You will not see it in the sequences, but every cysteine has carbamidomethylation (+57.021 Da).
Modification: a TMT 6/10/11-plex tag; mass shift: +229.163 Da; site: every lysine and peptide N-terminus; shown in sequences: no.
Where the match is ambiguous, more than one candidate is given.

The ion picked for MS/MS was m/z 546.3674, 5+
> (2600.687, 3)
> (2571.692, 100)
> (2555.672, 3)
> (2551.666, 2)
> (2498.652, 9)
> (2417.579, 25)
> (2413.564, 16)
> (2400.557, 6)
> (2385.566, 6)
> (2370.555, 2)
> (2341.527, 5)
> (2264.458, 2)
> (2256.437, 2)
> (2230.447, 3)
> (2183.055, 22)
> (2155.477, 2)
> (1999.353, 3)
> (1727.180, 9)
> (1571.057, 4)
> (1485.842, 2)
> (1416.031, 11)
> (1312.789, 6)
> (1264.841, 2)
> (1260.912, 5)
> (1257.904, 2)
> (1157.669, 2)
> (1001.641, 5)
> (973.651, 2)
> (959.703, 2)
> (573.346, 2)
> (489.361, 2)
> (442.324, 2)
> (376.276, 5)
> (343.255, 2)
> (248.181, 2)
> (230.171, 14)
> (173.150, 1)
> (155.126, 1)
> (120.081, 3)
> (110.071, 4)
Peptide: LTEAKPVDKVKLIK
Chance of being right: 99%
Modified residues: only the fixed ones
Explained intensity: 23%
Bonds covered: 7 of 13
Taxon: Homo sapiens
Residues whose order the peaks leave open: T2-E3, A4-K5, P6-D8, K9-V10, K11-L12
Assigned peaks: 230.171: whole tag | 1416.031: y6 | 1727.180: y9 | 2385.566: y13 | 1312.789: b8 | 376.276: y1 | 1001.641: b5 | 573.346: b3 | 2155.477: y11 | 489.361: y2 | 343.255: b1 | 959.703: y4 | 973.651: a5

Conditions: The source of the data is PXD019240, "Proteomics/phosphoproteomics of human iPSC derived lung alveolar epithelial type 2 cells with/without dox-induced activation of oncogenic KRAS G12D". Sample origin: Homo sapiens. Recorded for this sample: strain: iPSC line with NKX2-1 GFP and SFTPC tdTomato reporters; material: iPSC-derived alveolar epithelial type 2 cells; genotype: doxycycline-inducible KRAS G12D in AAVS1; extract: whole proteome; tmt mix: doxycycline vs vehicle. For digestion, trypsin was used. Instrument of acquisition: Q Exactive HF-X. Note that fragments of known charge are reported as if singly charged.